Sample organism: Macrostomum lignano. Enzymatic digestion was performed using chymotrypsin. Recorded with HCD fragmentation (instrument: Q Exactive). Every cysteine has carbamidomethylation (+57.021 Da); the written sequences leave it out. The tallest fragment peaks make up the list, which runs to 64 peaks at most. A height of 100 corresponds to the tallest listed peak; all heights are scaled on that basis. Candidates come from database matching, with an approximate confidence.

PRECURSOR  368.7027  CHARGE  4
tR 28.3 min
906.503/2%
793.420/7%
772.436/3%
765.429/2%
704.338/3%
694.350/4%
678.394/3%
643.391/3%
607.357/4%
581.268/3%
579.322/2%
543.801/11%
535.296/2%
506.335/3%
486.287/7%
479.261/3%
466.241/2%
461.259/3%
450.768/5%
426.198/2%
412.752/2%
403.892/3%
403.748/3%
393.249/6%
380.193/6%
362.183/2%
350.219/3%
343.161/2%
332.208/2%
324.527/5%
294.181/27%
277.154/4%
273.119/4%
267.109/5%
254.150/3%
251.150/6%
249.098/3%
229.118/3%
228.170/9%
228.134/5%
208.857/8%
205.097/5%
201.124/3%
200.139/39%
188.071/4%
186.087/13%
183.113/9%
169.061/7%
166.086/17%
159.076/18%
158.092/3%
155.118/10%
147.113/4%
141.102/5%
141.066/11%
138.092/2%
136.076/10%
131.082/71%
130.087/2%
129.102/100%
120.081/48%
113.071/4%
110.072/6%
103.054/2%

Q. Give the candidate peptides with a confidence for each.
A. SANIDAKEHLVKF (prob. 0.99)

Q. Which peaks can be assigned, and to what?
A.
  110.072 H immonium
  120.081 F immonium
  131.082 a2
  141.066 b2-H2O
  158.092 int AN-CO
  159.076 b2
  166.086 y1
  186.087 int AN
  200.139 int AK
  201.124 int ID-CO
  228.134 int NI
  228.170 int VK
  229.118 int ID
  249.098 int EH-H2O
  251.150 int HL
  267.109 int EH
  273.119 b3
  277.154 y2-NH3
  294.181 y2
  324.527 y8+++
  343.161 int NID
  350.219 int HLV
  362.183 int EHL-H2O
  380.193 int EHL
  393.249 y3
  450.768 y7++
  466.241 int AKEH
  479.261 int EHLV
  486.287 y8++
  506.335 y4
  543.801 y9++
  643.391 y5
  772.436 y6

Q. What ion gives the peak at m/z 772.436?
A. The ion y6 gives the peak at m/z 772.436; it corresponds to the last 6 residues (EHLVKF), charge 1+.

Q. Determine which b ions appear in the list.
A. b2 and b3.

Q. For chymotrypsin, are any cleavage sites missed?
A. 1, on the C-terminal side of L10.

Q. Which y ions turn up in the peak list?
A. y1, y2, y3, y4, y5, y6, y7, y8 and y9.